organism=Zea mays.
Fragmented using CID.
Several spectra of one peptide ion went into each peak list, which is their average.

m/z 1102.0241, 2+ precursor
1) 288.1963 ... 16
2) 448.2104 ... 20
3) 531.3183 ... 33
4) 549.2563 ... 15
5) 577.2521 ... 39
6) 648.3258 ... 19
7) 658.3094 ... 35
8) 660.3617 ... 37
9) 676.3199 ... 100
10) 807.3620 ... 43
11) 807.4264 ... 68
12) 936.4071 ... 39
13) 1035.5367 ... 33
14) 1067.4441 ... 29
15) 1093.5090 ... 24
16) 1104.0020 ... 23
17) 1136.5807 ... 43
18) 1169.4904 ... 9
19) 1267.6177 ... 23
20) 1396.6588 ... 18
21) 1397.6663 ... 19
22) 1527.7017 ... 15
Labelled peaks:
288.1963: y2
531.3183: y5
660.3617: y6
807.4264: y7
1035.5367: y9
1136.5807: y10
1267.6177: y11
1396.6588: y12
1527.7017: y13
448.2104: b5
577.2521: b6
676.3199: b7
807.3620: b8
936.4071: b9
1067.4441: b10
658.3094: b7-H2O
549.2563: a6
648.3258: a7
1093.5090: precursor-NH3++
1397.6663: y12 13C
Rank 1: GATFAEVMEMTDIFEGSVIR (99%)
Modifications: none | Theoretical neutral mass: 2202.0337 Da | Residues the ladder does not order: G1-A5, D12-I13, G16-V18, I19-R20